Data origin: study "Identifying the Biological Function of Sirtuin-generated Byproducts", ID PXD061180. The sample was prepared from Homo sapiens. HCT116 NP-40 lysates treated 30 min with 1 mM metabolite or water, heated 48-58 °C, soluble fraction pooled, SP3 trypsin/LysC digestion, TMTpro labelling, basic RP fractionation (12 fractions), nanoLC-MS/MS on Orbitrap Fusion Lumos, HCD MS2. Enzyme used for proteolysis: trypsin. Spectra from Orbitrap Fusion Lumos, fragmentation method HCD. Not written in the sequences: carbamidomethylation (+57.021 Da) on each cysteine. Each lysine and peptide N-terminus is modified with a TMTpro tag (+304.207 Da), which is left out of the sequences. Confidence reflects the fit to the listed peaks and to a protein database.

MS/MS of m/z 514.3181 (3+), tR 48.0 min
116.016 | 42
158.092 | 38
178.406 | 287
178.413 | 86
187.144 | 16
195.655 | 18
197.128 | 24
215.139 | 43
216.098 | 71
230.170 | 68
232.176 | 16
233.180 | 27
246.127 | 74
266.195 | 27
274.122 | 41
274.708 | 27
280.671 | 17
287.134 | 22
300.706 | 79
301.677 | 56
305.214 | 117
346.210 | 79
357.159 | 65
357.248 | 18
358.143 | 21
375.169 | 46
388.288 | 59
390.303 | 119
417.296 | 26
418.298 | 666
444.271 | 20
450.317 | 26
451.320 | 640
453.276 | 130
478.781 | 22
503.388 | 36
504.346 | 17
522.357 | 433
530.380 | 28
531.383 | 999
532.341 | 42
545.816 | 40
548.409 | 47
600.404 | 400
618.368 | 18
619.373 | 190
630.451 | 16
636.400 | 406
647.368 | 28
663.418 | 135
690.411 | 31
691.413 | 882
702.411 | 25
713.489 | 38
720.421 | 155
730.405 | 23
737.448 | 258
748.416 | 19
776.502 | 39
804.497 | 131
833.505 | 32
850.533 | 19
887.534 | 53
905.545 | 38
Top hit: IICITNAK, 99%
PTMs: only the fixed ones
Theoretical neutral mass: 1539.9304 Da
Precursor error: +1.4 ppm
Bond coverage: 7 of 7
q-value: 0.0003
Protein's organism: Homo sapiens
Measured neutral mass: 1539.932 Da
Order not fixed by the main ion series: none
Ion assignments:
531.383  b(2)
691.413  b(3)
418.298  b(1)
451.320  y(1)
522.357  y(2)
636.400  y(3)
737.448  y(4)
619.373  y(3)-NH3
720.421  y(4)-NH3
663.418  a(3)
804.497  b(4)
390.303  a(1)
305.214  intact tag
246.127  internal IC-CO
216.098  internal TN
357.159  internal CIT-H2O
887.534  b(5)-H2O
375.169  internal CIT
215.139  internal IT
274.122  internal IC
776.502  a(4)
905.545  b(5)
503.388  a(2)
833.505  y(5)-NH3
197.128  internal IT-H2O
287.134  internal TNA
850.533  y(5)
504.346  y(2)-H2O
187.144  internal IT-CO